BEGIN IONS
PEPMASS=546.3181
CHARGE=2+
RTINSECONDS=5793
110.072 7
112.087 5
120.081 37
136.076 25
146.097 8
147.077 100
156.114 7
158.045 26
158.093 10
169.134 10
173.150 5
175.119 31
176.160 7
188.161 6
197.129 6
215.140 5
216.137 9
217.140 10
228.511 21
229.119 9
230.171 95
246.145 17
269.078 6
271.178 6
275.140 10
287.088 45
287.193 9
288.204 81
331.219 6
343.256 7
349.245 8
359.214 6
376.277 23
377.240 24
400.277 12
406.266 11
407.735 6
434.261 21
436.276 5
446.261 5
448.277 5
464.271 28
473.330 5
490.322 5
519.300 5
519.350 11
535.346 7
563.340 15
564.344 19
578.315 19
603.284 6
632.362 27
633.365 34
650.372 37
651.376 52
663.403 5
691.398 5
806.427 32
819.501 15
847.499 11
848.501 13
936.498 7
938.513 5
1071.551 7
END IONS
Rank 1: [TMT6plex]-FSVSPVVQ
Confidence: 0.99
Modified residues: a TMT 6/10/11-plex tag on the N-terminus | Theoretical neutral mass: 1090.6226 Da | Mass error: -0.8 ppm | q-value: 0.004 | Source protein: Elongation factor 2 (EFT1, P32324) | Position in protein: 483-490 | Protein's organism: Saccharomyces cerevisiae | Neutral mass: 1090.622 Da | Cleavage: one end was not made by the enzyme | Residues the ladder does not order: P5-V6
What each peak is: 120.081 = imm(F), 147.077 = y1, 229.119 = y2-NH3, 230.171 = intact tag, 246.145 = y2, 349.245 = a1, 377.240 = b1, 436.276 = a2, 446.261 = b2-H2O, 464.271 = b2, 535.346 = a3, 563.340 = b3, 632.362 = b4-H2O, 650.372 = b4

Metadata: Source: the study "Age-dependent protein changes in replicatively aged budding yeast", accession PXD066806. The sample was obtained from Saccharomyces cerevisiae. The study asks which nuclear proteins change in abundance in the earliest stages of replicative aging in budding yeast. Nuclei from young daughter cells (about 0-2 generations) and moderately aged mother cells (about 6-7 generations) from mini-chemostat aging devices were compared by TMT proteomics, with 5 biological replicates per group multiplexed together. Experimental condition: strain: BY4743 (diploid); material: isolated nuclei. Digestion was done with trypsin. Mass spectrometer used: Q Exactive.